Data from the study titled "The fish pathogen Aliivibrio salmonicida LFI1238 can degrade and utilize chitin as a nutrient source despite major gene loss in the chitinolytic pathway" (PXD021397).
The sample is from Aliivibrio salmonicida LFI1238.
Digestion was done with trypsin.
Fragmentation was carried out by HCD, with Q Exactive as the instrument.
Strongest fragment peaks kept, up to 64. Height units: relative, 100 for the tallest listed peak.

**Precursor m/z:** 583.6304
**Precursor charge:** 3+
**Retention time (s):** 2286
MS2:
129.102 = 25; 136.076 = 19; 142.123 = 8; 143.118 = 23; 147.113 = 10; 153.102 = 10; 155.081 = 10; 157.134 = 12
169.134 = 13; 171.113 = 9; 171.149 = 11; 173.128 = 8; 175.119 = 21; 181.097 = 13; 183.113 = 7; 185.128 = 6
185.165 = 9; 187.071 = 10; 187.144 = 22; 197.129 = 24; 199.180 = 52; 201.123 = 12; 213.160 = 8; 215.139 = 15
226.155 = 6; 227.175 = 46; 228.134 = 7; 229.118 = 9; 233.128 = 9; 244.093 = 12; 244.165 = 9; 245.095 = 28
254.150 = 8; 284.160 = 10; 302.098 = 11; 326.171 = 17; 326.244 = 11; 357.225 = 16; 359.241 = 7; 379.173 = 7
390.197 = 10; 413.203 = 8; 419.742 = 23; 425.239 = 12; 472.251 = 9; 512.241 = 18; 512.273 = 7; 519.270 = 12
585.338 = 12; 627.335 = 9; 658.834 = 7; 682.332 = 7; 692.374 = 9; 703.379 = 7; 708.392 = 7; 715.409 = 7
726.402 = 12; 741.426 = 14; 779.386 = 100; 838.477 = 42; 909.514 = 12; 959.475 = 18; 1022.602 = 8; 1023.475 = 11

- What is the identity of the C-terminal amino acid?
  R, that is, arginine.

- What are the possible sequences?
  ILVVDGEPM[Oxidation]PYC[Carbamidomethyl]LAR (0.99)

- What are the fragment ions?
  779.386 -> y6; 199.180 -> a2; 227.175 -> b2; 175.119 -> y1; 136.076 -> imm Y; 512.241 -> y8++; 959.475 -> y8-CH4SO; 726.402 -> b7; 519.270 -> y4; 326.244 -> b3; 302.098 -> int DGE; 1023.475 -> y8; 390.197 -> y6++; 708.392 -> b7-H2O; 682.332 -> y5; 359.241 -> y3

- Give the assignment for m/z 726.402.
  m/z 726.402, ion b7, the first 7 residues (ILVVDGE), charge 1+.

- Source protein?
  Glutathione synthetase (gshB, B6EMV4), residues 221 to 235.

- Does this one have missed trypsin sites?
  No missed sites.

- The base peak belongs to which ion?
  m/z 779.386, ion y6, the last 6 residues (PYCLAR), charge 1+.